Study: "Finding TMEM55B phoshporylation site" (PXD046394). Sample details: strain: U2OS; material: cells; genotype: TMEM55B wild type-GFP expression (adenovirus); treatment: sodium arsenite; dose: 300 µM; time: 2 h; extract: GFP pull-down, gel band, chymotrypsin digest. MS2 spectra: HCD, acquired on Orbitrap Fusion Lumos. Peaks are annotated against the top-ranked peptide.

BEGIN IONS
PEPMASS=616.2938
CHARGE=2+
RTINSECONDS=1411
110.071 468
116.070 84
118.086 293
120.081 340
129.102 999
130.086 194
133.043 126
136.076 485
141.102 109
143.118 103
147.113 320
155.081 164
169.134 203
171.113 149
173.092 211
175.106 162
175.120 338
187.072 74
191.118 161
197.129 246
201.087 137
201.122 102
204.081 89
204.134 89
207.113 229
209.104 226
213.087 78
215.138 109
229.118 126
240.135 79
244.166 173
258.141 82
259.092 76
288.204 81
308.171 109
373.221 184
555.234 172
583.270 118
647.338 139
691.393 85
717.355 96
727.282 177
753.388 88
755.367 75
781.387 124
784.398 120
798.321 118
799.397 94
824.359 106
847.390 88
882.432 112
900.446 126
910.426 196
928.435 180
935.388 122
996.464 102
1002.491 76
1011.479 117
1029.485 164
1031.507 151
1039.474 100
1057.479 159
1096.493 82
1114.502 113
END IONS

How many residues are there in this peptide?
The peptide has 11 residues.

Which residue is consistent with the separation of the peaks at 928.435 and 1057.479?
A difference of 129.044 is observed; it matches glutamate (E), residue mass 129.043.

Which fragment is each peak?
y1 +V at 118.09; y2 +G at 175.11; y7 at 847.39; y9 +AL at 1031.51; b2 +EA at 201.09; b7 at 799.40; b8 +E at 928.44; b9 +E at 1057.48; b10 +G at 1114.50; b7-H2O at 781.39; b8-H2O at 910.43; b9-H2O at 1039.47; b10-H2O at 1096.49; a2 at 173.09; a8 at 900.45; a9 at 1029.49

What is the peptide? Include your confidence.
1) EAALREEEEGV 0.99

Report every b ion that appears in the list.
b2, b7, b8, b9 and b10.

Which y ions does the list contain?
y1, y2, y7 and y9.